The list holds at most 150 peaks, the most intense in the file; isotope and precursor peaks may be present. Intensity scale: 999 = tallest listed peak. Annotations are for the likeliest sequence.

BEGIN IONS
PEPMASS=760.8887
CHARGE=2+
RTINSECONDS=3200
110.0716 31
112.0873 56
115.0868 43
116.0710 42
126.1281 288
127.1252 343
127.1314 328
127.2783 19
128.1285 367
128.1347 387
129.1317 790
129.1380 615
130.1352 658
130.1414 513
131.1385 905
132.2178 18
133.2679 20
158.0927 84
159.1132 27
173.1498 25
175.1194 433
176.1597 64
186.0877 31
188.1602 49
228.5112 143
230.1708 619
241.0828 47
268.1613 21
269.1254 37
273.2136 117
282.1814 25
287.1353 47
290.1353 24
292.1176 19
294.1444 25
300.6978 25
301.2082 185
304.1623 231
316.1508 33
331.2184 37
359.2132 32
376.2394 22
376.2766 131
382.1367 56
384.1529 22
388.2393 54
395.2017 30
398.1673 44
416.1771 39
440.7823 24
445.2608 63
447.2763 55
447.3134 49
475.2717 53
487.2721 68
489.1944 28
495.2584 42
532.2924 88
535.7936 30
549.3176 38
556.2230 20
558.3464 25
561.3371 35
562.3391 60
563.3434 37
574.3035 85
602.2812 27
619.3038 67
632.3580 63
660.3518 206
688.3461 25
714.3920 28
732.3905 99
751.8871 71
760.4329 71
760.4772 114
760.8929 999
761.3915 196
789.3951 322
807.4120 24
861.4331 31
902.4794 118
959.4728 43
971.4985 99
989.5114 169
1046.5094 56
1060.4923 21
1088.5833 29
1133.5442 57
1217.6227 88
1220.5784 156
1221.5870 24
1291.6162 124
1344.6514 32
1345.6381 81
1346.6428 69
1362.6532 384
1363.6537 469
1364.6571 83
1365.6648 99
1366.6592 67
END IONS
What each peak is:
112.0873 immonium R-NH3
126.1281 tag reporter
127.1252 tag reporter
127.1314 tag reporter
128.1285 tag reporter
128.1347 tag reporter
129.1317 tag reporter
129.1380 tag reporter
130.1352 tag reporter
130.1414 tag reporter
131.1385 tag reporter
158.0927 y(1)-NH3
175.1194 y(1)
186.0877 GQ internal
230.1708 whole tag
273.2136 a(1)
287.1353 y(2)-NH3
301.2082 b(1)
304.1623 y(2)
316.1508 SVE internal
388.2393 b(2)
416.1771 y(3)-NH3
447.2763 a(3)
475.2717 b(3)
532.2924 b(4)
602.2812 y(5)-NH3
619.3038 y(5)
632.3580 a(5)
660.3518 b(5)
732.3905 y(6)
751.8871 p-H2O++
760.8929 p++
761.3915 p++ isotope
789.3951 b(6)
861.4331 y(7)
902.4794 b(7)
971.4985 b(8)-H2O
989.5114 b(8)
1046.5094 y(9)
1088.5833 b(9)
1133.5442 y(10)
1217.6227 b(10)
1220.5784 y(11)
1221.5870 y(11) isotope
Suggested sequence: [+229.1629]-ASSGQELSVEER
Assignment confidence: 99%
Modifications: a TMT 6/10/11-plex tag on the N-terminus; Formula: C59[13C]4H106N17[15N]O25; Monoisotopic mass: 1519.7681 Da; Explained intensity: 75%; Cleavages seen: 11 of 11; Stretches of unproven order: none

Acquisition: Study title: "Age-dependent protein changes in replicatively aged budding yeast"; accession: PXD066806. The sample derives from Saccharomyces cerevisiae. The study asks which nuclear proteins change in abundance in the earliest stages of replicative aging in budding yeast. Nuclei from young daughter cells (about 0-2 generations) and moderately aged mother cells (about 6-7 generations) from mini-chemostat aging devices were compared by TMT proteomics, with 5 biological replicates per group multiplexed together. Recorded for this sample: strain: BY4743 (diploid); material: isolated nuclei. The protease here was trypsin. Spectra were acquired on Q Exactive.